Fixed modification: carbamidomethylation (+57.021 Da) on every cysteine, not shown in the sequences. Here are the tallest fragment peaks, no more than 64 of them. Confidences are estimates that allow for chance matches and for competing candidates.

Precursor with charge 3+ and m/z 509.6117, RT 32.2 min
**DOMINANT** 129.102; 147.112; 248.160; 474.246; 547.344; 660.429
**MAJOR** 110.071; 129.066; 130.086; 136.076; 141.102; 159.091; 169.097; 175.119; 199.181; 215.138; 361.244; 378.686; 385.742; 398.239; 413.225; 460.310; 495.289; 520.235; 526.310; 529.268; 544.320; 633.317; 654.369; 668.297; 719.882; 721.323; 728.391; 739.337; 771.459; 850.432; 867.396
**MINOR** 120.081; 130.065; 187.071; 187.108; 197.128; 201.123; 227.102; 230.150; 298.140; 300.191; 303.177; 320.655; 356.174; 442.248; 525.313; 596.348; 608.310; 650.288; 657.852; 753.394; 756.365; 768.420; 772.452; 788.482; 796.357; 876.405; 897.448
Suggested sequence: AGEAHTTAQLSVITK - almost certain, 99%
PTMs: none
Calculated monoisotopic mass: 1525.8100 Da
Error: +2.1 ppm
Intensity explained: 53%
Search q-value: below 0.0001
Observed mass: 1525.813 Da
Residues whose order the peaks leave open: E3-T7
Explained peaks:
  110.071 imm(H)
  129.066 b(2)
  129.102 y(1)-H2O
  130.086 y(1)-NH3
  147.112 y(1)
  169.097 SV-H2O internal
  187.071 GE internal
  187.108 SV internal
  197.128 IT-H2O internal
  201.123 LS internal
  215.138 IT internal
  230.150 y(2)-H2O
  248.160 y(2)
  300.191 LSV internal
  361.244 y(3)
  385.742 y(7)-H2O 2+
  460.310 y(4)
  547.344 y(5)
  650.288 b(7)-H2O
  660.429 y(6)
  668.297 b(7)
  719.882 y(14)-NH3 2+
  721.323 b(8)-H2O
  728.391 y(14) 2+
  739.337 b(8)
  771.459 y(7)-NH3
  788.482 y(7)
  867.396 b(9)
Looks chimeric with: RANALQNELEESR/3 at m/z 510.59, with y(1) 175.119, b(4) 413.225, y(4) 520.235, b(5) 526.310, y(5) 633.317, b(6) 654.369, y(7) 876.405, b(8) 897.448

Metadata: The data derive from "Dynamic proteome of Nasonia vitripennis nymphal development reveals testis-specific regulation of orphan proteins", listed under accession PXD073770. The biological source of the sample is Nasonia vitripennis. Protein digestion was performed with trypsin. Mass spectrometer: Q Exactive HF.